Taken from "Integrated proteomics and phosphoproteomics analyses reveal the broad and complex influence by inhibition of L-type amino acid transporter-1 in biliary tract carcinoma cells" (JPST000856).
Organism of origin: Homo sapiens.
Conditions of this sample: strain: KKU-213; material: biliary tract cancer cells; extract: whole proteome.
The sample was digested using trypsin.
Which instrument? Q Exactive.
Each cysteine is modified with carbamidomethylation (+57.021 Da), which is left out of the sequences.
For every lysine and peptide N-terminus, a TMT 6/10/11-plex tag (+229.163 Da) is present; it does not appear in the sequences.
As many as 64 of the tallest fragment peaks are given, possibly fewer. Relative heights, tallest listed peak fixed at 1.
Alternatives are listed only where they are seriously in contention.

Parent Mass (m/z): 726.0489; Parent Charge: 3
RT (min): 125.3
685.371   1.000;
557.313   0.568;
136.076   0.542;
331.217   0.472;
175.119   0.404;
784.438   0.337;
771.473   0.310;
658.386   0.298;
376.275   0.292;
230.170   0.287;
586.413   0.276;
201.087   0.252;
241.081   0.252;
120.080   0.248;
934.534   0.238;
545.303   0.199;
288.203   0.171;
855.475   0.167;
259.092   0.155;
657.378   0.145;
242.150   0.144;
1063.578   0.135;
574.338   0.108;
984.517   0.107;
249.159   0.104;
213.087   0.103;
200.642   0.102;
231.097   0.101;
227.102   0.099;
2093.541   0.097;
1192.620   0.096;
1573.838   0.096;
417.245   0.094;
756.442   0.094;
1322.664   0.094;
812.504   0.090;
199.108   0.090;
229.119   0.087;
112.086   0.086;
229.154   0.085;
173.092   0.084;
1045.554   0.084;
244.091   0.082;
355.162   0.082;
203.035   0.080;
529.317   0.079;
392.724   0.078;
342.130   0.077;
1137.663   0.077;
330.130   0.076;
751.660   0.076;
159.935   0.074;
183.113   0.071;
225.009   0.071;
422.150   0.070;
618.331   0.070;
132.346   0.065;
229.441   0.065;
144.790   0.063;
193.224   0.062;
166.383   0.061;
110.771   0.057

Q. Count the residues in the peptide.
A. The peptide is 16 residues long.

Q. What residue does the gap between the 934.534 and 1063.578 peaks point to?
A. The distance between the peaks is 129.044, which fits the residue mass of glutamate (E), 129.043.

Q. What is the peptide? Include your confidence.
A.
1. TPEQVAEEEYLLQELR, firm

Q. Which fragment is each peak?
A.
| m/z | ion |
|---|---|
| 175.119 | y1 |
| 288.203 | y2 |
| 417.245 | y3 |
| 545.303 | y4 |
| 658.386 | y5 |
| 771.473 | y6 |
| 934.534 | y7 |
| 1063.578 | y8 |
| 1192.620 | y9 |
| 331.217 | b1 |
| 557.313 | b3 |
| 685.371 | b4 |
| 784.438 | b5 |
| 855.475 | b6 |
| 984.517 | b7 |
| 529.317 | a3 |
| 657.378 | a4 |
| 756.442 | a5 |
| 173.092 | AE-CO internal |
| 199.108 | PE-CO internal |
| 201.087 | AE internal |
| 227.102 | PE internal |
| 231.097 | EE-CO internal |
| 241.081 | EE-H2O internal |
| 242.150 | LQ internal |
| 259.092 | EE internal |
| 330.130 | AEE internal |
| 355.162 | PEQ internal |
| 112.086 | immonium R-NH3 |
| 136.076 | immonium Y |
| 230.170 | tag ion |